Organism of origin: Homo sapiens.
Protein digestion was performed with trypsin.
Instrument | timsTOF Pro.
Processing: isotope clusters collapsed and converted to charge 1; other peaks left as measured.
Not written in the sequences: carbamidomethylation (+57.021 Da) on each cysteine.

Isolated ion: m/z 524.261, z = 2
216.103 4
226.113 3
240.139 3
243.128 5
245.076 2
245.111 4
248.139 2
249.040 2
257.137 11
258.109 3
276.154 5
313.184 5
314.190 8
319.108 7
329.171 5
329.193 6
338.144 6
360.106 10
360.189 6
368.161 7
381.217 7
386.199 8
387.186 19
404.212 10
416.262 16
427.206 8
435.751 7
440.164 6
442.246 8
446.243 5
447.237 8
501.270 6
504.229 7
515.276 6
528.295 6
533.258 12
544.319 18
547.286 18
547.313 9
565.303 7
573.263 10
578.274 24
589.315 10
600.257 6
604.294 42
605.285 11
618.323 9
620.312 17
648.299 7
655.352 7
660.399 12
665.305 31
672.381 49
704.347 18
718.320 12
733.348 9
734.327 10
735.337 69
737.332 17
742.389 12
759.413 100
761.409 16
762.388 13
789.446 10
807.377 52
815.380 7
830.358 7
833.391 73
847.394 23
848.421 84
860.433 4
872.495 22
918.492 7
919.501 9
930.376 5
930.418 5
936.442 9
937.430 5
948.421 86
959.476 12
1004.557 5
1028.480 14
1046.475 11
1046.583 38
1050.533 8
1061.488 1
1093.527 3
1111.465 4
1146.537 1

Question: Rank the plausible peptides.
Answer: AQLMAEQEK [0.99]

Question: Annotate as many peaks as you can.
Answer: [(848.421, "y7"), (735.337, "y6"), (604.294, "y5"), (387.186, "y3-NH3"), (533.258, "y4"), (718.320, "y6-NH3"), (404.212, "y3"), (386.199, "y3-H2O"), (427.206, "b4-NH3"), (276.154, "y2"), (313.184, "b3")]

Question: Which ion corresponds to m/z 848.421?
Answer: At m/z 848.421 the ion is y7, which denotes the last 7 residues (LMAEQEK), charge 1+.

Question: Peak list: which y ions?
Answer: y2, y3, y4, y5, y6 and y7.